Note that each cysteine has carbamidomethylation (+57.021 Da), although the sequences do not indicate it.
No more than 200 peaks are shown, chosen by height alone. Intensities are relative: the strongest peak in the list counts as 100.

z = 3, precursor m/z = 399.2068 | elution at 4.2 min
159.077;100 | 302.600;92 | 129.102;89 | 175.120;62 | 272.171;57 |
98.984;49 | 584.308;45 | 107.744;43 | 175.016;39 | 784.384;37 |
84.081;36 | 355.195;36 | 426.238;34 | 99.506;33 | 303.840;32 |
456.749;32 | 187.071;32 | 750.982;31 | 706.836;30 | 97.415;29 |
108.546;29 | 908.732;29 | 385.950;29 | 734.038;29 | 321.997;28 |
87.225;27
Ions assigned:
  175.120 y1 +R
  272.171 y2 +P
  584.308 y5 +PSQ
  784.384 y7 +EA
  456.749 y8 2+ +K
  187.071 b2 +DA
  159.077 a2
  355.195 PKE internal
  84.081 K-NH3 immonium
Best candidate: DAPKEAPSQPR
Chance of being right: 0.99
PTMs: none; Molecular formula: C50H82N16O18; Theoretical neutral mass: 1194.5993 Da; Mass error: -0.6 ppm; Explained intensity: 39%; Bond coverage: 6 of 10; Protein: Hyaluronan/mRNA-binding protein domain-containing protein (ASPBRDRAFT_51804, A0A1L9UWQ5); Precursor neutral mass: 1194.599 Da; Residues whose order the peaks leave open: D1-A2, E5-A6, P7-Q9

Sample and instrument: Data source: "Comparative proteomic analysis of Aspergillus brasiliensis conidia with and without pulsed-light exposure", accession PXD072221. The origin of the sample is Aspergillus brasiliensis CBS 101740. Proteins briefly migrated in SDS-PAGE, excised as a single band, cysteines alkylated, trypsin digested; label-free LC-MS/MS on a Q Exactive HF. Sample conditions: strain: CBS 101740; material: conidia; treatment: untreated control; dose: 0 J/cm2. Protein cleavage by trypsin. Acquisition was done on Q Exactive HF.